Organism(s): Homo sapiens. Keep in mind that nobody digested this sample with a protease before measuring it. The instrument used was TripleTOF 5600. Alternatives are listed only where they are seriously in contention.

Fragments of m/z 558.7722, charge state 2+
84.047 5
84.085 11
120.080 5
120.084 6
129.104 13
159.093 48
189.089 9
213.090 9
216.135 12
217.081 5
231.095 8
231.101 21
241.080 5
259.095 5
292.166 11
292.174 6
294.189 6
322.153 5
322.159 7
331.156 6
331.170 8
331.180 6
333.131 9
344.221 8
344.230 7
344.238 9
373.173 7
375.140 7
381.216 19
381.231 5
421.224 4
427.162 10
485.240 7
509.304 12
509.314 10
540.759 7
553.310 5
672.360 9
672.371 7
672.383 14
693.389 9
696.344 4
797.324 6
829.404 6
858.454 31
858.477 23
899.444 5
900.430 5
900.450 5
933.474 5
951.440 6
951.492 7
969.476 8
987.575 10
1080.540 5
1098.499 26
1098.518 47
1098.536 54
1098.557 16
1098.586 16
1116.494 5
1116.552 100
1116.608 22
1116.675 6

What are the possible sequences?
{"EEWYKSKF": "99%"}

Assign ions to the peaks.
159.093 → W immonium
858.454 → y6
381.216 → y3
509.304 → y4
427.162 → b3-H2O
969.476 → y7-H2O
231.095 → a2
672.371 → y5
344.230 → int. KSK
485.240 → y7-H2O^2+
951.440 → b7
120.080 → F immonium
259.095 → b2
241.080 → b2-H2O
421.224 → y6-NH3^2+

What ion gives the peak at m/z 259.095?
At m/z 259.095: b2, corresponding to the first 2 residues (EE), charge 1+.